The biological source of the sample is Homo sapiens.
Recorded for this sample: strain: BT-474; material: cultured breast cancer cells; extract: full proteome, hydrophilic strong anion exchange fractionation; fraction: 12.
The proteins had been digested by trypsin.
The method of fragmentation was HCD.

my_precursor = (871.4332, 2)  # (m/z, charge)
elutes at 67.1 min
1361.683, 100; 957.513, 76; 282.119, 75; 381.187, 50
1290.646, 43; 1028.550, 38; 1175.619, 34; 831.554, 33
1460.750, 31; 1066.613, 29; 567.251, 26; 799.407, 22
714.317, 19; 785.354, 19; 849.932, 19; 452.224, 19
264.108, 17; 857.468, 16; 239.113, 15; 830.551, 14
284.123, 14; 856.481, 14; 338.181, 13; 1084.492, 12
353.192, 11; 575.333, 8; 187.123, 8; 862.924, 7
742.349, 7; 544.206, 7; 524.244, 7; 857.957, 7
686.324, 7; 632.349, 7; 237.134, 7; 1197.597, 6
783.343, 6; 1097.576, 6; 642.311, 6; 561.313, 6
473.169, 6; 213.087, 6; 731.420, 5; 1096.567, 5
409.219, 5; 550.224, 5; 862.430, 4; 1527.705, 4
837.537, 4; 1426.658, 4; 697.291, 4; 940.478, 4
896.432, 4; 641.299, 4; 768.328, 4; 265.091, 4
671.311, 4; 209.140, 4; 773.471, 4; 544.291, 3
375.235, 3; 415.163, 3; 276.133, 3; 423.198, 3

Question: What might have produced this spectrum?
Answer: [Carbamyl]-THVADFAPEVAWVTR
Probability: 0.99

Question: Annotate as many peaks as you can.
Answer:
209.140 int. HV-CO
237.134 int. HV
264.108 b2-H2O
282.119 b2
353.192 a3
375.235 y3
381.187 b3
423.198 int. HVAD
452.224 b4
544.291 y4-NH3
561.313 y4
567.251 b5
632.349 y5
686.324 a6
714.317 b6
731.420 y6
785.354 b7
799.407 y14²⁺
862.430 prec-H2O²⁺
862.924 prec-NH3²⁺
940.478 y8-NH3
957.513 y8
1028.550 y9
1175.619 y10
1290.646 y11
1361.683 y12
1460.750 y13

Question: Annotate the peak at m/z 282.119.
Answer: The peak at m/z 282.119 is b2: the first 2 residues (TH), charge 1+.